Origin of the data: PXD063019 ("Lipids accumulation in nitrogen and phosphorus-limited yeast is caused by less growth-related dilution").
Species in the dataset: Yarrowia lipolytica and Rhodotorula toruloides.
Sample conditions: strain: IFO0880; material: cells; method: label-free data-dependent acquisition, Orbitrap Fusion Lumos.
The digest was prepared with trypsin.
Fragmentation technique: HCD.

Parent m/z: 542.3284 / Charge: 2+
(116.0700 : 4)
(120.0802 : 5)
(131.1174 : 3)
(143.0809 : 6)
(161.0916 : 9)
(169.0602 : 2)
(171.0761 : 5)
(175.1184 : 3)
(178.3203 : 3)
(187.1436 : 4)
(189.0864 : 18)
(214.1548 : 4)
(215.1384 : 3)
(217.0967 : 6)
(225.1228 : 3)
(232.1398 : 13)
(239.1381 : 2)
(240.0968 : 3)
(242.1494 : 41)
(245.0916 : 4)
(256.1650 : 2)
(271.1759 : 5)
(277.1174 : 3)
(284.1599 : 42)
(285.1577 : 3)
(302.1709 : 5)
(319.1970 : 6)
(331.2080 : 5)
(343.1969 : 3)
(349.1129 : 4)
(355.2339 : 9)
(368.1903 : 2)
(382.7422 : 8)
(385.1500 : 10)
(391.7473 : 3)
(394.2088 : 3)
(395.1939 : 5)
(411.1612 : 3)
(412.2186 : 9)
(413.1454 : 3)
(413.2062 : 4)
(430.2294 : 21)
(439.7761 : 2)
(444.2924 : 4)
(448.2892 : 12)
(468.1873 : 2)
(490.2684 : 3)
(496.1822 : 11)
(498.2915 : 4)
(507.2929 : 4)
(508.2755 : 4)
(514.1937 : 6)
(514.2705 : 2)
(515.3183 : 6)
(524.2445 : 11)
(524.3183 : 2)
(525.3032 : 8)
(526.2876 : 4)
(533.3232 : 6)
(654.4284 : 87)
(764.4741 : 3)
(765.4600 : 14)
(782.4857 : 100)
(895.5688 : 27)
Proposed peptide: STIQLPLVGR
Confidence: 99%
Also possible: nothing close
Modified residues: none; Formula: C48H86N14O14; Monoisotopic mass: 1082.6448 Da; Order not fixed by the main ion series: S1-T2
Labelled peaks: a2 = 161.0916, b2-H2O = 171.0761, y1 = 175.1184, TI-CO internal = 187.1436, b2 = 189.0864, IQ-CO internal = 214.1548, TI internal = 215.1384, y2 = 232.1398, IQ internal = 242.1494, y5++ = 271.1759, b3-H2O = 284.1599, b3 = 302.1709, y3 = 331.2080, TIQ internal = 343.1969, IQL internal = 355.2339, y7++ = 391.7473, b4-H2O = 412.2186, b4-NH3 = 413.2062, b4 = 430.2294, y8-NH3++ = 439.7761, y4 = 444.2924, y8++ = 448.2892, y5-NH3 = 524.3183, b5-H2O = 525.3032, b5-NH3 = 526.2876, precursor-H2O++ = 533.3232, y6 = 654.4284, y7-NH3 = 765.4600, y7 = 782.4857, y8 = 895.5688